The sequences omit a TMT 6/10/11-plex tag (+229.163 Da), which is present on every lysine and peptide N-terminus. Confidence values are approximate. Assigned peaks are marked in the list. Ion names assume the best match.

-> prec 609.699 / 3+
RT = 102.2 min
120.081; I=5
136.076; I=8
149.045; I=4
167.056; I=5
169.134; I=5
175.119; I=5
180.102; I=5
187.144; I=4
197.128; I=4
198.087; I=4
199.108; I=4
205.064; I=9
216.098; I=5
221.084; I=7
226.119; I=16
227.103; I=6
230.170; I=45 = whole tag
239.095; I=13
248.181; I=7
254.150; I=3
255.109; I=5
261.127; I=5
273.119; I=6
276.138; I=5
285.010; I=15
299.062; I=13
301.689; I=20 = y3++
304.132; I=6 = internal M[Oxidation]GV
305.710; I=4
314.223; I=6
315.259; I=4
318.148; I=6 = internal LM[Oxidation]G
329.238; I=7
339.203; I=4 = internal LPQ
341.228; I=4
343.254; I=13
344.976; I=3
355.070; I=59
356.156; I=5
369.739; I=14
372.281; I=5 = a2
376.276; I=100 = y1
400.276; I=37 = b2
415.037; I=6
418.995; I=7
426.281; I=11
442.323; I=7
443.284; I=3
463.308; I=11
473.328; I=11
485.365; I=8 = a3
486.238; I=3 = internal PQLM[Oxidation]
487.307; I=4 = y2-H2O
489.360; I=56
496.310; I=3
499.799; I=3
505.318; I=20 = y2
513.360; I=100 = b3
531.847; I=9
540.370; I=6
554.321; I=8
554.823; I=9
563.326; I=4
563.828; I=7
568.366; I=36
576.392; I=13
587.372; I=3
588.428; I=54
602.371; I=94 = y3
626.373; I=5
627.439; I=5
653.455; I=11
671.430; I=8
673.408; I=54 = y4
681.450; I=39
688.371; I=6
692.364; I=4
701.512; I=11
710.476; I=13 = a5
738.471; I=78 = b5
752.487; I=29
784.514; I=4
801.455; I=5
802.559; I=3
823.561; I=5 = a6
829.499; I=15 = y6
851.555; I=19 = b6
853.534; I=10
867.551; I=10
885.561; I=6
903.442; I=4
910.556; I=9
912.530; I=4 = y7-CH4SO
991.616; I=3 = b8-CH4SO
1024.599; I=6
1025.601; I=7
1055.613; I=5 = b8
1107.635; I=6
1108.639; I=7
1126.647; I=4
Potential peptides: {"GLLPQLM[Oxidation]GVAPEK": "98%"}
PTMs: oxidation on M7
Calculated mass: 1826.0741 Da
Intensity explained: 46%
Bonds covered: 10 of 12
Measured neutral mass: 1826.075 Da
Stretches of unproven order: G1-L2, P4-Q5

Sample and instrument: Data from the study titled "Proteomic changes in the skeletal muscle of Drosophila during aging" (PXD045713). The material is from Drosophila melanogaster. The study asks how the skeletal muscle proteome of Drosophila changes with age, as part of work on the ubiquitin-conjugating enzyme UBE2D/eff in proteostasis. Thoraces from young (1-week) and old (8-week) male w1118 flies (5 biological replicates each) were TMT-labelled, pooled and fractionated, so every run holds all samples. Recorded for this sample: run type: fraction series; strain: w1118; material: thorax (skeletal muscle), male; mixed conditions: age 1 week and 8 weeks; fraction: 15. Protease used: trypsin. Mass spectrometer: Orbitrap Fusion. Fragmentation method: HCD.